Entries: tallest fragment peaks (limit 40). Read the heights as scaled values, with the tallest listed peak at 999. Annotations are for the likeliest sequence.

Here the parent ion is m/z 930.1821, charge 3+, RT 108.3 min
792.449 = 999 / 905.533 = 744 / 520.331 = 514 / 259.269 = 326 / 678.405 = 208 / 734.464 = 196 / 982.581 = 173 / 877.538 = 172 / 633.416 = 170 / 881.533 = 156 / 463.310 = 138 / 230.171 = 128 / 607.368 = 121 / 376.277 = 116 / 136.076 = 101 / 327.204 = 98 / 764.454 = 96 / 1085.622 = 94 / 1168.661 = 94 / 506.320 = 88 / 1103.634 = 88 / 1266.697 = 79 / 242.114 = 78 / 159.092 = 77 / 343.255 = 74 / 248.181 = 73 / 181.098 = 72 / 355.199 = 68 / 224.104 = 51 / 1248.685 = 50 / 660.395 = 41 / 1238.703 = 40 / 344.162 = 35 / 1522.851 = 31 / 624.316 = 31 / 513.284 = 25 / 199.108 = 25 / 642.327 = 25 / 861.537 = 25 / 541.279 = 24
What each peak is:
376.277  y1 +K[+229.1629]
463.310  y2 +S
520.331  y3 +G
633.416  y4 +I
734.464  y5 +T
881.533  y6 +F
982.581  y7 +T
1168.661  y8 +W
1522.851  y12
343.255  b1 +[+229.1629]-L
506.320  b2 +Y
607.368  b3 +T
678.405  b4 +A
792.449  b5 +N
905.533  b6 +I
1103.634  b8 +PT
1266.697  b9 +Y
660.395  b4-H2O
1085.622  b8-H2O
1248.685  b9-H2O
764.454  a5
877.538  a6
1238.703  a9
181.098  PT-H2O internal
199.108  PT internal
224.104  PSG-H2O internal
242.114  PSG internal
355.199  PSGL internal
541.279  PSGLW internal
642.327  PSGLWT internal
136.076  imm Y
159.092  imm W
230.171  cleaved tag
Candidates:
- [+229.1629]-LYTANIPTYPSGLWTFTIGSK[+229.1629] (confidence 99%)
Mods: a TMT 6/10/11-plex tag on the N-terminus and a TMT 6/10/11-plex tag on K21 | Molecular formula: C127[13C]8H204N26[15N]2O35 | Monoisotopic mass: 2787.5253 Da | Explained intensity: 89% | Source protein: Polyamine aminopropyltransferase (speE, P70998) | Residues: 216-236 | Taxon: Bacillus subtilis | Neutral mass: 2787.524 Da | Stretches of unproven order: P7-T8, P10-L13

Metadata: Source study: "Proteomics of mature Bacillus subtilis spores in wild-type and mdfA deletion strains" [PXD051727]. Sample organism: Bacillus subtilis PY79. Proteins were digested with trypsin. MS/MS acquired on Orbitrap Fusion.